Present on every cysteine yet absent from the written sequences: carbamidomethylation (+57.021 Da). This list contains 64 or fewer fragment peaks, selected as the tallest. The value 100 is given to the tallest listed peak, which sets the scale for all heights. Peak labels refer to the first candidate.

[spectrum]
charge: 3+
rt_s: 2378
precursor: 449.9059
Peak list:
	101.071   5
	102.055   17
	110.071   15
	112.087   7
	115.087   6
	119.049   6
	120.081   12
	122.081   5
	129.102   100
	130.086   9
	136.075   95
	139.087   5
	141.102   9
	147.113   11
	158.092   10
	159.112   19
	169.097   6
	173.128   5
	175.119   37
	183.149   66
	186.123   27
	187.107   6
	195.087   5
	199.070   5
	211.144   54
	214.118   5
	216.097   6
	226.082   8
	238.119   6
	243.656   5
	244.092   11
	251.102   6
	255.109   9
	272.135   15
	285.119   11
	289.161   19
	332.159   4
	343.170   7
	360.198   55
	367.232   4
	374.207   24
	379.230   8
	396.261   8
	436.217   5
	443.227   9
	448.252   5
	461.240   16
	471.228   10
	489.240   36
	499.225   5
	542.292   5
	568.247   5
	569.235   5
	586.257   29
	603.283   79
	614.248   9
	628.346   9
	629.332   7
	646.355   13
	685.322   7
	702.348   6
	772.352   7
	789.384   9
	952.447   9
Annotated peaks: y1 +R 175.119; y2 +N 289.161; y3 +A 360.198; y4 +E 489.240; y5 +N 603.283; y6 +V 702.348; y7 +S 789.384; y8 +Y 952.447; b2 +GK 186.123; b4 +PI 396.261; b6 +YS 646.355; y1-NH3 158.092; y2-NH3 272.135; y3-NH3 343.170; y4-H2O 471.228; y5-NH3 586.257; y6-NH3 685.322; y7-NH3 772.352; b2-NH3 169.097; b4-NH3 379.230; b5-NH3 542.292; b6-H2O 628.346; b6-NH3 629.332; int. SV-CO 159.112; int. PI-CO 183.149; int. SV 187.107; int. PI 211.144; int. VN 214.118; int. NE-CO 216.097; int. NE-H2O 226.082; int. NE 244.092; int. YS 251.102; int. PIY 374.207; int. PIYS 461.240; Imm-E 102.055; Imm-R-NH3 112.087; Imm-Y 136.075
Rank 1: GKPIYSVNEANR
Assignment confidence: 0.95
Mass error: +1.2 ppm | Intensity explained: 73% | Cleavages seen: 9 of 11 | Order taken from the database: G1-K2, P3-I4

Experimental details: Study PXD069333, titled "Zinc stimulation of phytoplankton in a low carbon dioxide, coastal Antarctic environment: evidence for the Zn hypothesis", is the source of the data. Shipboard incubation experiments with natural coastal Antarctic phytoplankton communities tested whether zinc, iron and vitamin B12 limit growth. Seawater was amended with iron, zinc, B12, combinations, or the iron chelator desferrioxamine B, and the biomass was analysed by metaproteomics to detect zinc and iron stress proteins. The sample: organism: marine phytoplankton community (marine metagenome); material: seawater particulate biomass on GFF filter; setting: coastal Antarctic surface ocean, shipboard incubation. enzyme=trypsin. Instrument: Orbitrap Fusion.